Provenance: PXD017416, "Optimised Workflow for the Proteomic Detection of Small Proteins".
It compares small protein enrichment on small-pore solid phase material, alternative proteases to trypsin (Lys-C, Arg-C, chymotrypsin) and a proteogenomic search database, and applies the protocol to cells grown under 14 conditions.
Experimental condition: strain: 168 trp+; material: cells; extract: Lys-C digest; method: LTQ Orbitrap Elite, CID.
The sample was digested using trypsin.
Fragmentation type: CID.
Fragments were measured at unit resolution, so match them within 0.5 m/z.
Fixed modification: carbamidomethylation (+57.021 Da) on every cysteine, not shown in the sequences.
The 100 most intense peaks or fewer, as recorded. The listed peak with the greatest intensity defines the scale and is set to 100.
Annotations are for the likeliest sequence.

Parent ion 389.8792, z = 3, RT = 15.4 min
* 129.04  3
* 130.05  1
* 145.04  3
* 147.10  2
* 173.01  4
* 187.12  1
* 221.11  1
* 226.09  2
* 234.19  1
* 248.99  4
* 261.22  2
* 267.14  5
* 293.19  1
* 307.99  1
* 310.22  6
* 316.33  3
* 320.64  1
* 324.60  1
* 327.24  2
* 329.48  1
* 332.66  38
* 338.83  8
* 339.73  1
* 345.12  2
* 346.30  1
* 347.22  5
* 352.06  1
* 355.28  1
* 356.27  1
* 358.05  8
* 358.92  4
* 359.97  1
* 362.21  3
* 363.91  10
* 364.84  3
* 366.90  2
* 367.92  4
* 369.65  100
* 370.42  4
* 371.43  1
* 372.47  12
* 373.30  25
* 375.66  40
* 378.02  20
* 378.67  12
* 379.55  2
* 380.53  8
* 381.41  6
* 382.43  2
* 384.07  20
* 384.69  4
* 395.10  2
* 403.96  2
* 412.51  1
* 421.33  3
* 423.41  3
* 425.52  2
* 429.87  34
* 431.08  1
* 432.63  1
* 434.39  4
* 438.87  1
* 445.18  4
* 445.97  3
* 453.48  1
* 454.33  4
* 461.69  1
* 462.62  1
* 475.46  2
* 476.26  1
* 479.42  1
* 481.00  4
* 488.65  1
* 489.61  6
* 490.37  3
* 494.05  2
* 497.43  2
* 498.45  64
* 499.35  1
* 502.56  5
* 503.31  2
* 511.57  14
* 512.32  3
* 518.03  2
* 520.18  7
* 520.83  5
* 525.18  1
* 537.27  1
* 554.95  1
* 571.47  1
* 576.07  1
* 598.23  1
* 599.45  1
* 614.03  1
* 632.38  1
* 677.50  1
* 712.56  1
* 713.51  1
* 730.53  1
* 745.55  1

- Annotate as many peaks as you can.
  147.10 -> y(1) +K, 362.21 -> y(3) +TN, 316.33 -> y(5)(2+) +RI, 373.30 -> y(6)(2+) +N, 429.87 -> y(7)(2+) +I, 498.45 -> y(8)(2+) +H, 332.66 -> y(8)(3+), 173.01 -> b(1) +[Carbamyl]-E, 310.22 -> b(2) +H, 347.22 -> b(5)(2+) +INR, 454.33 -> b(7)(2+) +IT, 511.57 -> b(8)(2+) +N, 145.04 -> a(1), 384.07 -> p-H2O(3+)

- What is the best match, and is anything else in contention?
  1. [Carbamyl]-EHINRITNK [0.90]

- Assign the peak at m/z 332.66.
  Assignment for m/z 332.66: y(8)(3+), i.e. the last 8 residues (HINRITNK), charge 3+.

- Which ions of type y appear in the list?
  y1, y3, y5, y6, y7 and y8.

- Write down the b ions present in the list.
  b1, b2, b5, b7 and b8.

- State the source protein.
  Inositol 2-dehydrogenase/D-chiro-inositol 3-dehydrogenase (iolG, P26935), residues 16 to 24.